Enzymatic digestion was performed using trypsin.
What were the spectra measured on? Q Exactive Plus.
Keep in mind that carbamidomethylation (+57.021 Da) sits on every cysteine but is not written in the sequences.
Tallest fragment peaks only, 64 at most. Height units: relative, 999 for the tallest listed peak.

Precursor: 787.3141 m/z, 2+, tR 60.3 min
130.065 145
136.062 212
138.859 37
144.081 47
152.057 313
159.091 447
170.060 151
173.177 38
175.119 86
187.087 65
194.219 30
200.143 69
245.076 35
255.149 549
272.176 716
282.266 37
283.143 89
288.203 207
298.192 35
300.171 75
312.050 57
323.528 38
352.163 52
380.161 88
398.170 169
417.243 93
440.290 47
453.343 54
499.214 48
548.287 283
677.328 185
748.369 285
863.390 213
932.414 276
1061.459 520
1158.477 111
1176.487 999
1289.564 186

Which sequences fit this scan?
WLDES[Phospho]DAEMELR, probability 99%

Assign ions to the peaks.
y(1) at 175.119, y(2) at 288.203, y(3) at 417.243, y(4) at 548.287, y(5) at 677.328, y(6) at 748.369, y(7) at 863.390, b(2) at 300.171, y(8)-98 at 932.414, y(9)-98 at 1061.459, y(10)-98 at 1176.487, y(11)-98 at 1289.564, a(2) at 272.176, internal-DE at 245.076, W immonium at 159.091

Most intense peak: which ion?
The identity of the m/z 1176.487 peak is y(10)-98: the last 10 residues (DESDAEMELR), charge 1+ after loss of phosphoric acid.